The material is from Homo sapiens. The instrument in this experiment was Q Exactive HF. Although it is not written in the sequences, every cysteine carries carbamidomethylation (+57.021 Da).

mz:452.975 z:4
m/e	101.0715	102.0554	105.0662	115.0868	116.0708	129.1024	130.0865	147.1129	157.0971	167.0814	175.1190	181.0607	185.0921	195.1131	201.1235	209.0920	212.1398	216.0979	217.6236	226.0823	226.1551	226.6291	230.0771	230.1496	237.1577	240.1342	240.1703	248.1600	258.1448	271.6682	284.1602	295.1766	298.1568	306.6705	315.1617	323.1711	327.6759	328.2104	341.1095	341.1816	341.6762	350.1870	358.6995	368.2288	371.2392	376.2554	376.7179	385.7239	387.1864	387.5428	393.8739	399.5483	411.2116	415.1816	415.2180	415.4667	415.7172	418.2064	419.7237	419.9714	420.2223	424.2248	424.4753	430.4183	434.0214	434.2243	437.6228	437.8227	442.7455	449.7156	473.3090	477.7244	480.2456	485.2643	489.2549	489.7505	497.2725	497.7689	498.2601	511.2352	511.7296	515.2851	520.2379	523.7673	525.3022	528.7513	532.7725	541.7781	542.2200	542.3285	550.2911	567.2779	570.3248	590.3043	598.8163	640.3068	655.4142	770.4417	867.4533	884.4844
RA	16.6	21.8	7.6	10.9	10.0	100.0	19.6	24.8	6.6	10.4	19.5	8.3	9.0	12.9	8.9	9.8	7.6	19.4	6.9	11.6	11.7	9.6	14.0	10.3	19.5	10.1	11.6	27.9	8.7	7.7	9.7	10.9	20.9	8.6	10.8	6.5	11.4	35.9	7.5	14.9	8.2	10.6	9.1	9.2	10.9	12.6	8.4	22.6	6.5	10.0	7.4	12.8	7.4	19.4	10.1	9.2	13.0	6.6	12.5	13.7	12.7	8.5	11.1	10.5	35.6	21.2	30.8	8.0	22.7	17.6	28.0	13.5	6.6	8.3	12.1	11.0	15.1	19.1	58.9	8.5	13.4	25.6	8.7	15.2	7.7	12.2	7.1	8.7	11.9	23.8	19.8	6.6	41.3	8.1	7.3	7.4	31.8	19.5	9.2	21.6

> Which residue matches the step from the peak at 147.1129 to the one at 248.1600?
The two peaks differ by 101.0471; this matches threonine (T), residue mass 101.0477.

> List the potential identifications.
KKEEPSQNDIS(ph)PKTK
ID confidence: 99%

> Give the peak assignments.
101.0715: immonium Q
102.0554: immonium E
116.0708: y2-NH3^2
129.1024: b2^2
130.0865: y1-NH3
147.1129: y1
157.0971: internal-PS-CO
167.0814: internal-PS-H2O
185.0921: internal-PS
216.0979: internal-SQ
226.1551: internal-PK
230.0771: internal-ND
230.1496: y2-H2O
237.1577: y4^2
240.1703: b2-NH3
248.1600: y2
258.1448: b4^2
271.6682: y5-H3PO4^2
298.1568: b5-NH3^2
306.6705: b5^2
328.2104: y6-H3PO4^2
341.1816: b6-H2O^2
341.6762: b6-NH3^2
350.1870: b6^2
368.2288: b3-H2O
376.2554: y3
385.7239: y7-H3PO4^2
387.1864: internal-KEE
442.7455: y8-H3PO4^2
473.3090: y4
497.2725: b4-H2O
498.2601: b4-NH3
515.2851: b4
520.2379: b9-NH3^2
528.7513: b9^2
542.2200: internal-PSQND
542.3285: y5-H3PO4
550.2911: y10-H3PO4^2
598.8163: y11-H3PO4^2
640.3068: y5
655.4142: y6-H3PO4
770.4417: y7-H3PO4
884.4844: y8-H3PO4

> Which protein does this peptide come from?
Nucleolar RNA helicase 2 (DDX21, Q9NR30), residues 79 to 93.

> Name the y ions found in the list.
y1, y2, y3, y4 and y5.

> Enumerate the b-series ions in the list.
b2, b4, b5, b6 and b9.

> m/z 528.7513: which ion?
m/z: 528.7513 | Ion: b9^2 | Description: the first 9 residues (KKEEPSQND), charge 2+